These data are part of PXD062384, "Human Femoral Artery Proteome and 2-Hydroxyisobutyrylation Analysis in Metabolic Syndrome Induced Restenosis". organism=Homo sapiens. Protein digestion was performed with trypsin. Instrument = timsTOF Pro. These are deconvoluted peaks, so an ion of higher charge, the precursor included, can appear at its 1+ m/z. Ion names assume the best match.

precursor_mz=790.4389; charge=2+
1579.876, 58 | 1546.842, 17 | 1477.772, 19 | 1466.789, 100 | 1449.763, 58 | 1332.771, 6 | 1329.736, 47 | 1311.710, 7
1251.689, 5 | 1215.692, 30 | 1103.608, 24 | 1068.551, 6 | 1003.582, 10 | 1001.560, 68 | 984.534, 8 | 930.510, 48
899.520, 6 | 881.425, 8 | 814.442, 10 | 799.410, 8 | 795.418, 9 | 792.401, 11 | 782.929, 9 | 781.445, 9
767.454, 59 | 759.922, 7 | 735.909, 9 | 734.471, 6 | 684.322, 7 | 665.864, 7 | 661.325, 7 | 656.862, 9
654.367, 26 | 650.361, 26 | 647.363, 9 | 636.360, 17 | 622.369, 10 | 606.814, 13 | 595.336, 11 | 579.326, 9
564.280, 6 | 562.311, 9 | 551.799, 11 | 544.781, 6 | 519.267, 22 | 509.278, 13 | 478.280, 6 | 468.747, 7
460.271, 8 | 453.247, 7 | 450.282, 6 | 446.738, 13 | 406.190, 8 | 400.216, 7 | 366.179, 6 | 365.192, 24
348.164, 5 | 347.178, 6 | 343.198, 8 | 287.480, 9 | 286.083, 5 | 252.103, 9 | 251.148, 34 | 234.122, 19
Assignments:
  654.367 y5
  767.454 y6
  930.510 y7
  1001.560 y8
  551.799 y9++
  1215.692 y10
  1329.736 y11
  1466.789 y12
  251.148 b2
  365.192 b3
  478.280 b4
  579.326 b5
  650.361 b6
  509.278 y4-NH3
  636.360 y5-H2O
  984.534 y8-NH3
  1311.710 y11-H2O
  656.862 y11-NH3++
  1449.763 y12-NH3
  347.178 b3-H2O
  348.164 b3-NH3
  460.271 b4-H2O
  795.418 b7-H2O
  519.267 b9-NH3++
  1251.689 b11-NH3
  450.282 a4
  622.369 a6
  781.445 precursor-H2O++
  1579.876 precursor
  343.198 internal LQT
Possible identities:
1. IHNLTAYLQTLHR, probability 99%
Theoretical neutral mass: 1578.8631 Da; Error: +0.1 ppm; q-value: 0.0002; Observed mass: 1578.863 Da; Order not fixed by the main ion series: Q9-R13